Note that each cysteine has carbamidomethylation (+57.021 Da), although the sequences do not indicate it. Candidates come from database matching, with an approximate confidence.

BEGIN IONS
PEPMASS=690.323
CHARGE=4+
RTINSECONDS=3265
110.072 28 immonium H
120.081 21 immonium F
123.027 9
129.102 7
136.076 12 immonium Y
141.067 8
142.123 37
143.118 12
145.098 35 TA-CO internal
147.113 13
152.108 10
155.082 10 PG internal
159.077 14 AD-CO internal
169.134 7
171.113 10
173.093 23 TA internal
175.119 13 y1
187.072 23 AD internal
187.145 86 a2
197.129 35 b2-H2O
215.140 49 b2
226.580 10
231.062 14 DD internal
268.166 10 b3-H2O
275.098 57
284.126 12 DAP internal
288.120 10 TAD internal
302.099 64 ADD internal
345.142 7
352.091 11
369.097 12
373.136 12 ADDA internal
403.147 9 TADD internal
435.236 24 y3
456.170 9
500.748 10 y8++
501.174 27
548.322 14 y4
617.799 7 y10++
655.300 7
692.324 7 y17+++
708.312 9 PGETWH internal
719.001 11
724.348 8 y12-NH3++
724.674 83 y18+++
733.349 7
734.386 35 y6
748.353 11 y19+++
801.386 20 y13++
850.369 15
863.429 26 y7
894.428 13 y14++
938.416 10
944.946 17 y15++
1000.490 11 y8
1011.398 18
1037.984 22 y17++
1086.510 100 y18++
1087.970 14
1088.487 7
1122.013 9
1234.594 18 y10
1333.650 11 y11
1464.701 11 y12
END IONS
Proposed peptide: ITADDAPGETWHMVFSHQ[Deamidated]GEIPYR
Estimated probability: 99%
Close rivals: none
Mods: deamidation on Q18 | Intensity explained: 73% | Bonds covered: 16 of 23 | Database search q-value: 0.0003

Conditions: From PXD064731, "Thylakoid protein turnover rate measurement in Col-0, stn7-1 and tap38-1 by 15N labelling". The specimen is from Arabidopsis thaliana. The study asks how state transitions affect thylakoid protein turnover in Arabidopsis. In vivo 15N labelling was used to measure turnover rates in wild type Col-0 and in stn7-1 and tap38-1 knockout mutants, which are locked in State I and State II respectively. Only two wild-type runs, at labelling time points T0 and T1, are present here. Conditions of this sample: strain: Col-0; genotype: wild type; treatment: 15N metabolic labelling. Proteolysis: trypsin. The measurements used Orbitrap Exploris 240 as the mass spectrometer and HCD for fragmentation.